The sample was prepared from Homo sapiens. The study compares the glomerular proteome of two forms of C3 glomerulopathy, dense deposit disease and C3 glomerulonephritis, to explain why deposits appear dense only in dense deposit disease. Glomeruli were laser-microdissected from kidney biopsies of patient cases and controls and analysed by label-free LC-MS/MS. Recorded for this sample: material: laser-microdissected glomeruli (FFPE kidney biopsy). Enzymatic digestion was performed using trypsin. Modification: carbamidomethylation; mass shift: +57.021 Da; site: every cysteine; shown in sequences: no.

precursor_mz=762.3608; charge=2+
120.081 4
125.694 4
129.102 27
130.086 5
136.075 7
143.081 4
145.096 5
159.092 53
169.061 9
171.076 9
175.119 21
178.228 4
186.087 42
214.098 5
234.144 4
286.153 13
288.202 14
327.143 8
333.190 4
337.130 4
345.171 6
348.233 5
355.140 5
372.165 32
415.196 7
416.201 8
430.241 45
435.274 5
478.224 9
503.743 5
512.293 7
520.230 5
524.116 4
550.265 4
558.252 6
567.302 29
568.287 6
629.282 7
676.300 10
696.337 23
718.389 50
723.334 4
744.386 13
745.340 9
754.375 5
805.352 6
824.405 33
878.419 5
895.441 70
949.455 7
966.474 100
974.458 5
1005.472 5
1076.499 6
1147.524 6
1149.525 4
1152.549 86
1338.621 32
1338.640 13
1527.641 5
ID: GQWWAAQEHPSAR, probability 0.99
Formula: C68H94N22O19 | Theoretical neutral mass: 1522.7066 Da | Error: +0.3 ppm | Bond coverage: 10 of 12 | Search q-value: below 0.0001 | Source protein: Papilin (PAPLN, O95428) | Residues the ladder does not order: G1-Q2, S11-A12
Labelled peaks:
120.081 4 n/a
125.694 4 n/a
129.102 27 n/a
130.086 5 n/a
136.075 7 n/a
143.081 4 int(AA)
145.096 5 n/a
159.092 53 W immonium
169.061 9 b2-17
171.076 9 n/a
175.119 21 y1
178.228 4 n/a
186.087 42 b2
214.098 5 n/a
234.144 4 n/a
286.153 13 n/a
288.202 14 n/a
327.143 8 n/a
333.190 4 y3
337.130 4 n/a
345.171 6 n/a
348.233 5 n/a
355.140 5 b3-17
372.165 32 b3
415.196 7 n/a
416.201 8 n/a
430.241 45 y4
435.274 5 n/a
478.224 9 n/a
503.743 5 n/a
512.293 7 n/a
520.230 5 n/a
524.116 4 n/a
550.265 4 y5-17
558.252 6 b4
567.302 29 y5
568.287 6 n/a
629.282 7 b5
676.300 10 n/a
696.337 23 y6
718.389 50 n/a
723.334 4 n/a
744.386 13 n/a
745.340 9 n/a
754.375 5 n/a
805.352 6 n/a
824.405 33 y7
878.419 5 y8-17
895.441 70 y8
949.455 7 y9-17
966.474 100 y9
974.458 5 n/a
1005.472 5 n/a
1076.499 6 n/a
1147.524 6 n/a
1149.525 4 n/a
1152.549 86 y10
1338.621 32 n/a
1338.640 13 y11
1527.641 5 n/a